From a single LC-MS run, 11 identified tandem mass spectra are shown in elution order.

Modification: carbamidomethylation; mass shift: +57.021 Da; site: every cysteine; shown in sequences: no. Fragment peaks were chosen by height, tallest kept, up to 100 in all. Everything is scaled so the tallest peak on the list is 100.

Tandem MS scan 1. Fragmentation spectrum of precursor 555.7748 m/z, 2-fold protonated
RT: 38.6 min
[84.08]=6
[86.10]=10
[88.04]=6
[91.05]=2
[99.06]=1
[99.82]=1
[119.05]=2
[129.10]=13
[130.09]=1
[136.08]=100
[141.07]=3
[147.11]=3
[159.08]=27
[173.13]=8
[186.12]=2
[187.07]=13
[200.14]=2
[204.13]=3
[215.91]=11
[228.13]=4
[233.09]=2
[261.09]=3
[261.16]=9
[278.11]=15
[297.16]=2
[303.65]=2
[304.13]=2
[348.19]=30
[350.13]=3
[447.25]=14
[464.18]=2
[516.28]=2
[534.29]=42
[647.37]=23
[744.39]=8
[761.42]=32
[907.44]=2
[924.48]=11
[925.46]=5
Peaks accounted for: Imm-K-17 = 84.08, Imm-L/I = 86.10, a1 = 88.04, y1-18 = 129.10, y1-17 = 130.09, Imm-Y = 136.08, y1 = 147.11, a2 = 159.08, y2-18 = 186.12, b2 = 187.07, NL-28 internal = 200.14, y2 = 204.13, NL internal = 228.13, y3 = 261.16, YN internal = 278.11, y4 = 348.19, b3 = 350.13, y5 = 447.25, b4 = 464.18, y6-18 = 516.28, y6 = 534.29, y7 = 647.37, y8-17 = 744.39, y8 = 761.42, y9 = 924.48
Top hit: DAYNLSVSGGK
Posterior probability: 99%

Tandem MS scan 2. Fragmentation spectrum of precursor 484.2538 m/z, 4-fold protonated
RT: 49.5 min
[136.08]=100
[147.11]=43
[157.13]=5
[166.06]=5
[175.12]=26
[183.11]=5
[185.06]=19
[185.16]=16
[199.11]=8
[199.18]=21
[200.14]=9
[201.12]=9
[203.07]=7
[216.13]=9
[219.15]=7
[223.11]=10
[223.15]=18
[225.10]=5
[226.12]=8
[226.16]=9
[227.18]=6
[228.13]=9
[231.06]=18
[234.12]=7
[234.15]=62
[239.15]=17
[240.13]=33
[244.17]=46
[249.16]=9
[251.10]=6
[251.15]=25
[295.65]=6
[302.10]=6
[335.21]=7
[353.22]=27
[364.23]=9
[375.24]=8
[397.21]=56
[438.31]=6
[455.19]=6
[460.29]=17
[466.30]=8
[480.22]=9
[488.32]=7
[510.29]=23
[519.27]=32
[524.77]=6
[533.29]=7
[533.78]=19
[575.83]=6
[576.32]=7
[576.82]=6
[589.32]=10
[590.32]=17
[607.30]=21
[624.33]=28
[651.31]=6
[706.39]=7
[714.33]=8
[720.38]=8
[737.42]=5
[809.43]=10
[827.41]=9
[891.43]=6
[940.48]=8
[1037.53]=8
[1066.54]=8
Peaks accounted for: Imm-Y = 136.08, y1 = 147.11, a2 = 199.18, y2-18 = 226.16, b2 = 227.18, y2 = 244.17, y5-17^2 = 295.65, b3 = 364.23, HIND internal = 480.22, y5 = 607.30, b6 = 706.39, y7 = 891.43
Top hit: ILHINDLHSHFEAYPK
Posterior probability: 90%

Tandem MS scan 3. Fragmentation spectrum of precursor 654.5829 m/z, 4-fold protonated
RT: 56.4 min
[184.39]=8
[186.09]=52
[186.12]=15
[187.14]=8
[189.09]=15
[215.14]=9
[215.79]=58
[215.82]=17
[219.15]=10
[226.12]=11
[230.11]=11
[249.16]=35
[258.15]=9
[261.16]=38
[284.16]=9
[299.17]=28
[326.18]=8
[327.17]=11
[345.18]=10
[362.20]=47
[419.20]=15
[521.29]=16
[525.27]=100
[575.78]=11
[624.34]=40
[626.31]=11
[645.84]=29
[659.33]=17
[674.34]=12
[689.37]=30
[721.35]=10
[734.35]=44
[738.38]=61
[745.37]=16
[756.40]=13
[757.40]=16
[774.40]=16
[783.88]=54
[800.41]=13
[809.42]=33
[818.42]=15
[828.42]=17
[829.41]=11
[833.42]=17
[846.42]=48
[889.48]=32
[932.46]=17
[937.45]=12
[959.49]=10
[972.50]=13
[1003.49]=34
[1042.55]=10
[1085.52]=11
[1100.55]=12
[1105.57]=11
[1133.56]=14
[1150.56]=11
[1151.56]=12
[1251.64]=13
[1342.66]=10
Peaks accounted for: b2 = 189.09, y2 = 261.16, b3-18 = 284.16, y3-17 = 345.18, y3 = 362.20, y4 = 525.27, y5 = 624.34, b6 = 674.34, y6-17 = 721.35, y6 = 738.38, b7 = 745.37, b15-18^2 = 800.41, b15^2 = 809.42, b8-18 = 828.42, b8 = 846.42, y9 = 1085.52
Top hit: TSLKEDATINTKIDSPYNVYTNK
Posterior probability: 99%
Probably co-isolated: ANLVVSETFANEGPTMKR (3+, m/z 655.33): b2 = 186.09, b3 = 299.17, y6 = 689.37, y7 = 818.42, y8 = 932.46, y10 = 1150.56

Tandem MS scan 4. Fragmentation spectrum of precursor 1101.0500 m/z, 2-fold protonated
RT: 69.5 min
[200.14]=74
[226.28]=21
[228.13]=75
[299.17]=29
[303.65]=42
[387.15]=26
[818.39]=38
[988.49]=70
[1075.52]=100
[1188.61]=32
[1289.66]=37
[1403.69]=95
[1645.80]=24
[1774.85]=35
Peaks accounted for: a2 = 200.14, b2 = 228.13, b3 = 299.17, QEE internal = 387.15, y7 = 818.39, y9 = 988.49, y10 = 1075.52, y11 = 1188.61, y12 = 1289.66, y13 = 1403.69, y15 = 1645.80, y16 = 1774.85
Top hit: NLAQEELNTLSGINEENKGK
Posterior probability: 90%

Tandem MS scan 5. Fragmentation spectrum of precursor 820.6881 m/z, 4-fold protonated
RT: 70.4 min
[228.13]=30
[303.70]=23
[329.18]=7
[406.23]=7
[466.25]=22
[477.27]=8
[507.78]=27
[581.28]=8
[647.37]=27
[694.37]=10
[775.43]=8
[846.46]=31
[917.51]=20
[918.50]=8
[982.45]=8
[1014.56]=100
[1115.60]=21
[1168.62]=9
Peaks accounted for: b2 = 228.13, b3 = 329.18, y4 = 406.23, y5 = 477.27, y11^2 = 507.78, y7 = 647.37, y8 = 775.43, y9 = 846.46, y10 = 917.51, y11 = 1014.56, y12 = 1115.60, y13-18 = 1168.62
Top hit: VQTM(ox)SQTLVNHKNDVLVGIATPAAQGLASATK
Posterior probability: 90%

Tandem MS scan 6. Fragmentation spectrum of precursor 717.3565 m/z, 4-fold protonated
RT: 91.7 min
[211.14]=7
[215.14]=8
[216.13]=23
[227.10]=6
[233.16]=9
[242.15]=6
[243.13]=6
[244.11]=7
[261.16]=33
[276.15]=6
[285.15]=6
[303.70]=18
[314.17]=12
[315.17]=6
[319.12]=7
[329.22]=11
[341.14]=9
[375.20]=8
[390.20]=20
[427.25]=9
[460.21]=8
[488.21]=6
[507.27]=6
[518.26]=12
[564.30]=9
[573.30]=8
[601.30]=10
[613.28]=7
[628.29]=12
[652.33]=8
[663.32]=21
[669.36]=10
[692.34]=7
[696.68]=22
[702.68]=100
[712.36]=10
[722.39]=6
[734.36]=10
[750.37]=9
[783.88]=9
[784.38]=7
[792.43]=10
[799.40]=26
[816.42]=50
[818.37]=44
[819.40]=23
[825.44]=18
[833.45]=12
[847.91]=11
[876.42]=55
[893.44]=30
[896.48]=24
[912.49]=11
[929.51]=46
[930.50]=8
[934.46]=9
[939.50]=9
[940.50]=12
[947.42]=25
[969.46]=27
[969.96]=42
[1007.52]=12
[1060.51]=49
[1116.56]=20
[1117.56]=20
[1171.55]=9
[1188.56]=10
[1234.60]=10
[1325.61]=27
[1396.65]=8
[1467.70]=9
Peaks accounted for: LP internal = 211.14, LE-28 internal = 215.14, b2 = 216.13, PE internal = 227.10, QL internal = 242.15, LE internal = 243.13, WG internal = 244.11, y3 = 261.16, GGAV internal = 285.15, b3 = 329.22, PEN internal = 341.14, NFL internal = 375.20, y4 = 390.20, PENF internal = 488.21, y5 = 518.26, PENFL internal = 601.30, b6-17 = 652.33, y12^2 = 663.32, b6 = 669.36, y14^2 = 734.36, y15^2 = 783.88, b7-17 = 799.40, b7 = 816.42, y8 = 818.37, y16^2 = 819.40, y17^2 = 847.91, y18^2 = 876.42, b8-17 = 912.49, b8 = 929.51, y9 = 947.42, y19^2 = 969.46, y19^2 iso1 = 969.96, y10 = 1060.51, y11-17 = 1171.55, y11 = 1188.56, y12 = 1325.61, y13 = 1396.65, y14 = 1467.70
Top hit: SKLPENFLWGGAVAAHQLEGGWQEGGK
Posterior probability: 90%

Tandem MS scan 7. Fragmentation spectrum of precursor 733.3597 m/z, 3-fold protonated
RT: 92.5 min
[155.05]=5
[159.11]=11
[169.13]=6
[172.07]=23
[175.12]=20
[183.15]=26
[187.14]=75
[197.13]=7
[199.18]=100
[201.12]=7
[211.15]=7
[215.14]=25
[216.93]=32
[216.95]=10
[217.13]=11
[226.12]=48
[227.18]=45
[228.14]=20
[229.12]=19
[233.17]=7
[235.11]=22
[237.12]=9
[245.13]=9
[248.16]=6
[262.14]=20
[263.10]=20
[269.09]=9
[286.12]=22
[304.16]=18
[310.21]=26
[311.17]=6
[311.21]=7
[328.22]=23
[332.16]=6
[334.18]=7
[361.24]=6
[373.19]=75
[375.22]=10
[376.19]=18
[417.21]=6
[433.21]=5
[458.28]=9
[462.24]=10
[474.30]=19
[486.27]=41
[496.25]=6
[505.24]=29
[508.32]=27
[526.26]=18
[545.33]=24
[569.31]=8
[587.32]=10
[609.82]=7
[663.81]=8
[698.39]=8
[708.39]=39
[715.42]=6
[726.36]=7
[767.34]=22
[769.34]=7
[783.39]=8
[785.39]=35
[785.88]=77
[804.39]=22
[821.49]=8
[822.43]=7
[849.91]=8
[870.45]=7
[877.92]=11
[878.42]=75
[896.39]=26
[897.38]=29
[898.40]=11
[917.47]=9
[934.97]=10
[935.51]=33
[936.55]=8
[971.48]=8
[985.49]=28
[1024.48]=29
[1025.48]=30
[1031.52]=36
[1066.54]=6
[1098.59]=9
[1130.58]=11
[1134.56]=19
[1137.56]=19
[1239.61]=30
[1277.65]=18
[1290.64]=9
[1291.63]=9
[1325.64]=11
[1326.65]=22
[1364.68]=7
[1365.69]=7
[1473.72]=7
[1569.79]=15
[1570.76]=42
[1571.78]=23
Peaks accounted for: b2-17 = 155.05, b2 = 172.07, y2 = 262.14, b3-17 = 269.09, b3 = 286.12, y3 = 375.22, y4 = 474.30, b5 = 496.25, y5 = 545.33, y6 = 708.39, y7 = 821.49, b9 = 898.40, y8 = 935.51, y9 = 1098.59
Top hit: NGNPIAEDSTTYNIYAVIDK
Posterior probability: 90%

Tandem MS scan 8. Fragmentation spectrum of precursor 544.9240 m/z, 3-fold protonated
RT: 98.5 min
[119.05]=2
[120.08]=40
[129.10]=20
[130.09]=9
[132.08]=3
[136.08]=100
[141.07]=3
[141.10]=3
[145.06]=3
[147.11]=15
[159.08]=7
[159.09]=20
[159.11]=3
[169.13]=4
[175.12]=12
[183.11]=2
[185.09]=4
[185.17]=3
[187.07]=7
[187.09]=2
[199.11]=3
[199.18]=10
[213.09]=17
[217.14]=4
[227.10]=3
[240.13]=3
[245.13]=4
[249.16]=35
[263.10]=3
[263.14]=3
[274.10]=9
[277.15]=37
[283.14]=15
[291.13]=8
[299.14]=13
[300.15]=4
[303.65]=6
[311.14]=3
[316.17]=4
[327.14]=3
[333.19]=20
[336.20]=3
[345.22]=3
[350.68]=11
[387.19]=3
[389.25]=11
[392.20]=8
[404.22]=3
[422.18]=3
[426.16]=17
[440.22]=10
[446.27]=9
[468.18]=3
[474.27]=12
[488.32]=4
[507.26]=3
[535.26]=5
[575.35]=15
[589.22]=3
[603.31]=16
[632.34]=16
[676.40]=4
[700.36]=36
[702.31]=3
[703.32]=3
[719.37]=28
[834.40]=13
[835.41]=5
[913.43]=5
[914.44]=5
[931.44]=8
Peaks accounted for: Imm-F = 120.08, y1-18 = 129.10, y1-17 = 130.09, Imm-Y = 136.08, SG internal = 145.06, y1 = 147.11, GE-28 internal = 159.08, Imm-W = 159.09, DP-28 internal = 185.09, GE internal = 187.07, DP internal = 213.09, a2 = 249.16, FD internal = 263.10, SGE internal = 274.10, b2 = 277.15, YF-28 internal = 283.14, GEL internal = 300.15, YF internal = 311.14, y2-17 = 316.17, y2 = 333.19, SGEL internal = 387.19, YFD internal = 426.16, b3 = 440.22, y3 = 446.27, y5 = 632.34, b5 = 702.31, y6 = 719.37, y7 = 834.40, y8-18 = 913.43, y8-18 iso1 = 914.44, y8 = 931.44
Top hit: IYYFDPDSGELWK
Posterior probability: 99%
Probably co-isolated: LIKEADIKFDLAFTSVLTR (4+, m/z 545.81): y1 = 175.12, y3 = 389.25, y4 = 488.32, y5 = 575.35, y6 = 676.40

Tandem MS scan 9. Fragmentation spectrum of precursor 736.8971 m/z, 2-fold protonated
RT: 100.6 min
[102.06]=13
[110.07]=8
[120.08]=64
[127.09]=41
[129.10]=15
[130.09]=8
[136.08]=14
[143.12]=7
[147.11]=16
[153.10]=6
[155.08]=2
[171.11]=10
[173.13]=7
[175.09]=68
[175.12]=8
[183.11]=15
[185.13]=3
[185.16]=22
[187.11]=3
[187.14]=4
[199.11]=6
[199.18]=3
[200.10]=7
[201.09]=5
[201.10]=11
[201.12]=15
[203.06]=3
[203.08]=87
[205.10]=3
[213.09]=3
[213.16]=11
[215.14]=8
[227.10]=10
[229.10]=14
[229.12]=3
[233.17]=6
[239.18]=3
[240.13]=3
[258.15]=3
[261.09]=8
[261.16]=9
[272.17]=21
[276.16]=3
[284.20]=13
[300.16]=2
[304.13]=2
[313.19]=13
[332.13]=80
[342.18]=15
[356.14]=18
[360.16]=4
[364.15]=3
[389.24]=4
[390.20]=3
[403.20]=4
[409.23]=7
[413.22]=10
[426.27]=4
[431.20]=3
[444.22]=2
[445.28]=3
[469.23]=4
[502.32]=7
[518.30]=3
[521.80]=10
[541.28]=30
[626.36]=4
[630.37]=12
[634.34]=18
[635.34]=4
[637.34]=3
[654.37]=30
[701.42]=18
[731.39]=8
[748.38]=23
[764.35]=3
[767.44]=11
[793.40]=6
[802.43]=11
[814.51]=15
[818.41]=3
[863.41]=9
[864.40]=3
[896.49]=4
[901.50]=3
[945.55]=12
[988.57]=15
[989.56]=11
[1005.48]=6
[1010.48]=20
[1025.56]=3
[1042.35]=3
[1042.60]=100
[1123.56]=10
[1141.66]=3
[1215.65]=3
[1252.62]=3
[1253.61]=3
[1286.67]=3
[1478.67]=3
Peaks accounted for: Imm-E = 102.06, y1-18 = 129.10, y1-17 = 130.09, y1 = 147.11, a2 = 175.09, b2 = 203.08, y2-18 = 258.15, y2 = 276.16, a3 = 304.13, IAQ internal = 313.19, b3 = 332.13, PMI internal = 342.18, MEV internal = 360.16, y3 = 389.24, a4 = 403.20, PMIA internal = 413.22, IAQI internal = 426.27, b4 = 431.20, MIAQ internal = 444.22, y4 = 502.32, y9^2 = 521.80, PMIAQ internal = 541.28, PMIAQI internal = 654.37, y6 = 701.42, y7 = 814.51, y8 = 945.55, y9-17 = 1025.56, y9 = 1042.60, y10 = 1141.66
Top hit: AMEVPMIAQIIEK
Posterior probability: 99%
Probably co-isolated: VIFTDGGQFLEDGSPEEIFDNPQHPR (4+, m/z 736.85): y1 = 175.12, b2 = 213.16, y2 = 272.17, y3 = 409.23, y5 = 634.34, y6 = 748.38, y7 = 863.41, y8 = 1010.48

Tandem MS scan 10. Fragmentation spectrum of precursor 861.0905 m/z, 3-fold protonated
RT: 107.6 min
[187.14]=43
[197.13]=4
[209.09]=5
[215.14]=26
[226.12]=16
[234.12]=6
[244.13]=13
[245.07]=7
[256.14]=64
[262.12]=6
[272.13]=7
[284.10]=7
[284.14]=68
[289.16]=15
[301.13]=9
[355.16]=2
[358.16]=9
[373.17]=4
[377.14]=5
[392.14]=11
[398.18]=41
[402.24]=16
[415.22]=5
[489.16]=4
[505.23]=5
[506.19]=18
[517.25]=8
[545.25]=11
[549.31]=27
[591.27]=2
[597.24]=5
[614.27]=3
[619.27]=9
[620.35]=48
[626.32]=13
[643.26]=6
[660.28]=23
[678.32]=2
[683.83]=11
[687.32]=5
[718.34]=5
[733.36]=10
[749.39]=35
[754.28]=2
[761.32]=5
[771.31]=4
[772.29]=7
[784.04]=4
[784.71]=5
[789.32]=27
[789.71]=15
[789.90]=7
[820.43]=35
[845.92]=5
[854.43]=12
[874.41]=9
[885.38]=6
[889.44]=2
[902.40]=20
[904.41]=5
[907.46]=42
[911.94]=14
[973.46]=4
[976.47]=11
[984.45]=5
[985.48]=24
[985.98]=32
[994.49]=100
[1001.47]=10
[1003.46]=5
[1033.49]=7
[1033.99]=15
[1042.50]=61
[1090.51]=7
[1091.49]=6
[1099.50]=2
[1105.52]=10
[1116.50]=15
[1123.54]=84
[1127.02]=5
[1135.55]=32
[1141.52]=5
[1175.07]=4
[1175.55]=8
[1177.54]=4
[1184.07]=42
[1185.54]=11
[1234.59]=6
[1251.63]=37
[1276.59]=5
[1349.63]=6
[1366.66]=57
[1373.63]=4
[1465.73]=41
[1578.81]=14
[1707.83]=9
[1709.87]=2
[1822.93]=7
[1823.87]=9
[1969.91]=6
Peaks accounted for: a2 = 187.14, b2-18 = 197.13, b2 = 215.14, NF-28 internal = 234.12, DK internal = 244.13, DE internal = 245.07, PW-28 internal = 256.14, NF internal = 262.12, y2-17 = 272.13, PW internal = 284.14, y2 = 289.16, WN internal = 301.13, DKE-18 internal = 355.16, DEI internal = 358.16, DKE internal = 373.17, NFD internal = 377.14, FDE internal = 392.14, PWN internal = 398.18, y3 = 402.24, FDEI internal = 505.23, NFDE internal = 506.19, PWNF internal = 545.25, y4 = 549.31, y5 = 620.35, y11^2 = 626.32, PWNFD internal = 660.28, y12^2 = 683.83, y13^2 = 733.36, y6 = 749.39, PWNFDE internal = 789.32, y20^3 = 789.71, y14^2 = 789.90, y7 = 820.43, y15-17^2 = 845.92, y15^2 = 854.43, b7 = 874.41, y8-18 = 889.44, y8 = 907.46, y16^2 = 911.94, y17^2 = 985.48, y17^2 iso1 = 985.98, y9 = 994.49, b8 = 1003.46, y18-18^2 = 1033.49, y18-17^2 = 1033.99, y18^2 = 1042.50, b19^2 = 1090.51, b9-17 = 1099.50, y10-18 = 1105.52, y10 = 1123.54, y19-17^2 = 1127.02, y19^2 = 1135.55, y20-18^2 = 1175.07, y20-17^2 = 1175.55, y20^2 = 1184.07, y21^2 = 1234.59, y11 = 1251.63, y12-17 = 1349.63, y12 = 1366.66, y13 = 1465.73, y14 = 1578.81, y15 = 1707.83
Top hit: ITPWNFDEIVDKESSAEAFINR
Posterior probability: 99%

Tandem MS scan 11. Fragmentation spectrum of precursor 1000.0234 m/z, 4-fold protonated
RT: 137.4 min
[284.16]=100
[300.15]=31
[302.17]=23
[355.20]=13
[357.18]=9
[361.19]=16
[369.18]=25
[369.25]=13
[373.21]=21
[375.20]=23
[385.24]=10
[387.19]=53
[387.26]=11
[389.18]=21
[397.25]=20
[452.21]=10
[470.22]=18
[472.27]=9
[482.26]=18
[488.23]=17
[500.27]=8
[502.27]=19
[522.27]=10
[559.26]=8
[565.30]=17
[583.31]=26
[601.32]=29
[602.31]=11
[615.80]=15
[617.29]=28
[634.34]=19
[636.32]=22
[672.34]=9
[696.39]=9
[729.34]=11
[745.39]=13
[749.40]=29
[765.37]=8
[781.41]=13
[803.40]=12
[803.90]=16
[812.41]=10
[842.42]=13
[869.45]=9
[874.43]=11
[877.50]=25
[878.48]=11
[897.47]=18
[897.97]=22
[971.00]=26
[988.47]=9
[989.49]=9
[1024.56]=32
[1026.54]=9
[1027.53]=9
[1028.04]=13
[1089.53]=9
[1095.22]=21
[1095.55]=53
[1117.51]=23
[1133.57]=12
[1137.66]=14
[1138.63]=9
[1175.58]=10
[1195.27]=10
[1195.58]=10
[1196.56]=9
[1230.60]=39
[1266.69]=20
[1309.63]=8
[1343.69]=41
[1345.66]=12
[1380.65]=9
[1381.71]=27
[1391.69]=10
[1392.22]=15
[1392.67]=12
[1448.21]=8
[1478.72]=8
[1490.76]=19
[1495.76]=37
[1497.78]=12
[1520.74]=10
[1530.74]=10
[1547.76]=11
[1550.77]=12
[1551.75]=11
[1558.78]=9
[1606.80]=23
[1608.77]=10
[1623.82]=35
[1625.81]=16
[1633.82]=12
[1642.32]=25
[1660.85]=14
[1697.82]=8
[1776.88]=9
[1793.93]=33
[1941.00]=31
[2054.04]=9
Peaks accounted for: b3-18 = 284.16, IAD internal = 300.15, b3 = 302.17, NEL internal = 357.18, TSIA internal = 373.21, y3 = 375.20, SIAD internal = 387.19, PAGY internal = 389.18, b4-18 = 397.25, PAGYI internal = 502.27, y4 = 522.27, b6-18 = 583.31, b6 = 601.32, PAGYID internal = 617.29, y5 = 636.32, b7-18 = 696.39, y6 = 749.40, y13-18^2 = 803.40, y13-17^2 = 803.90, y13^2 = 812.41, b16-18^2 = 842.42, y7 = 877.50, y15^2 = 897.47, y15^2 iso1 = 897.97, y16^2 = 971.00, y8 = 1024.56, y17^2 = 1027.53, y28^3 = 1095.22, y28^3 iso1 = 1095.55, y9 = 1137.66, y10 = 1266.69, y11 = 1381.71, y23^2 = 1391.69, y12-17 = 1478.72, y12 = 1495.76, y13-17 = 1606.80, y13 = 1623.82, y28-17^2 = 1633.82, y28^2 = 1642.32, y15-17 = 1776.88, y15 = 1793.93, y16 = 1941.00
Top hit: ITSIADIPAGYIDKENELIFGIQNDELFKLNFMPK
Posterior probability: 99%

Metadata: This sample is of Streptococcus mutans serotype C origin. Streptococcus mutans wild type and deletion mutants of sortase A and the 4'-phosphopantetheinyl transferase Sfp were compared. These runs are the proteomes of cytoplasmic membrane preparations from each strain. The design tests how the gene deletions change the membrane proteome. The sample: material: cytoplasmic membrane; medium: Terleckyj defined medium; genotype: srtA deletion. Enzymatic digestion was performed using trypsin. Instrument used: Q Exactive HF.